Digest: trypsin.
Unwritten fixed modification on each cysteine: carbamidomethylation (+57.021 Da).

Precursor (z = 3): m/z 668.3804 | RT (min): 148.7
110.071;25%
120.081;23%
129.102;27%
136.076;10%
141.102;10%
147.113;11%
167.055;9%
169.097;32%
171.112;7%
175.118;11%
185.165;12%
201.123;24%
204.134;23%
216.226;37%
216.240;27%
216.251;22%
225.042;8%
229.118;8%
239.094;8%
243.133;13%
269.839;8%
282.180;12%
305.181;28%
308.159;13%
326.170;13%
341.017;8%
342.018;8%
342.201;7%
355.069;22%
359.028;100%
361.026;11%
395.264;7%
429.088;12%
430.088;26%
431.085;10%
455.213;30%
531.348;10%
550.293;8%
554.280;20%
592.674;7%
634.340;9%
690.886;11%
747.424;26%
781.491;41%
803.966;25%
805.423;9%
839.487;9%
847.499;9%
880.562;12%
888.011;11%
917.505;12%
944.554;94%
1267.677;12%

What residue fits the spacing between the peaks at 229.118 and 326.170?
Observed 97.052, residue mass 97.053, matched to proline (P).

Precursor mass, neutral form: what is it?
2002.119 Da = 3 × (m/z − 1.00728).

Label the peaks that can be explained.
175.118 y1, 847.499 y7, 944.554 y8, 1267.677 y11, 634.340 y11++, 690.886 y12++, 747.424 y13++, 803.966 y14++, 839.487 y15++, 888.011 y16++, 229.118 b2, 326.170 b3, 308.159 b3-H2O, 201.123 a2, 282.180 internal PAL, 342.201 internal LLD, 395.264 internal PALL, 110.071 Imm-H, 120.081 Imm-F

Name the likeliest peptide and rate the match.
IDPALLLDAHPGELFIIR
Match confidence: 99%

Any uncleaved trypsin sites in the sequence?
No, none.

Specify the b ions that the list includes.
b2 and b3.

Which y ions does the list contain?
y1, y7, y8, y11, y12, y13, y14, y15 and y16.

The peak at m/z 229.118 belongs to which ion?
You are looking at b2 at m/z 229.118, which corresponds to the first 2 residues (ID), charge 1+.